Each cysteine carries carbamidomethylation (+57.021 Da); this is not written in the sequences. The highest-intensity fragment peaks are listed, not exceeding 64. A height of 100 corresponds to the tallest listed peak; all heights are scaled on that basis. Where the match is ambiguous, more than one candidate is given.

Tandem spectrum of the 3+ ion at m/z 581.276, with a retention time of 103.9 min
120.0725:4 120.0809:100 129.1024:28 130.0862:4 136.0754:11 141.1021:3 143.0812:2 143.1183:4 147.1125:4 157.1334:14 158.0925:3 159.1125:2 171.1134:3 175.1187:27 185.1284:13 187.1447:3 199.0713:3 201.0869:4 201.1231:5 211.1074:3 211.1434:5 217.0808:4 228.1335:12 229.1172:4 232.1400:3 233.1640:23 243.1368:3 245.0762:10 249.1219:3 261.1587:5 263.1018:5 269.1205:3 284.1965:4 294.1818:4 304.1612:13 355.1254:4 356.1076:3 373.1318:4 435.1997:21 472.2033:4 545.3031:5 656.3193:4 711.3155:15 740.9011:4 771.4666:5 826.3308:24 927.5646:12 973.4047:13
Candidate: ALVQEDIFDEFMER
Est. probability: 0.99
Modified residues: none; Explained intensity: 72%; Cleavages seen: 9 of 13; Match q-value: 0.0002; Precursor neutral mass: 1740.806 Da
Explained peaks: imm(F) at 120.08, y1 at 175.12, y6 at 826.33, int IF-CO at 233.16, y3 at 435.20, y5 at 711.32, a2 at 157.13, y7 at 973.40, b2 at 185.13, y2 at 304.16, int VQ at 228.13, int ED at 245.08, int FD at 263.10, int DI-CO at 201.12, int IF at 261.16, int DI at 229.12, b3 at 284.20, b6 at 656.32, int VQED at 472.20, int QED-H2O at 355.13, int ED-CO at 217.08, int QED at 373.13, y1-NH3 at 158.09

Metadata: For digestion, trypsin was used. Instrument used: Q Exactive.